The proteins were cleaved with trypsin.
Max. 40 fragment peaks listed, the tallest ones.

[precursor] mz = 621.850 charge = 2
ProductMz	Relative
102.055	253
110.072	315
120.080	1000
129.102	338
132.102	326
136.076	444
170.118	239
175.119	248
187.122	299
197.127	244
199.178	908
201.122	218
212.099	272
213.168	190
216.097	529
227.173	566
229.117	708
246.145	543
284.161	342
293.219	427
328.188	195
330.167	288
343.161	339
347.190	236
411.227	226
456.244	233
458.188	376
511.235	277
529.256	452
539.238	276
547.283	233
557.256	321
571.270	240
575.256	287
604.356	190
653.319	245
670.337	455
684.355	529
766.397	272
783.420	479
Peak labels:
ion	m/z
y1 +L	132.102
y2 +N	246.145
y3 +T	347.190
b2 +LL	227.173
b4 +ND	456.244
b6 +LD	684.355
b7 +V	783.420
y2-NH3	229.117
y3-NH3	330.167
b7-NH3	766.397
a2	199.178
int LDV	328.188
int LND	343.161
int NDLD	458.188
Top hit: LLNDLDVLTNL (secure)
Modifications: none; Theoretical neutral mass: 1241.6867 Da; Explained intensity: 41%; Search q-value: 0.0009; Precursor neutral mass: 1241.685 Da; Termini: one end was not made by the enzyme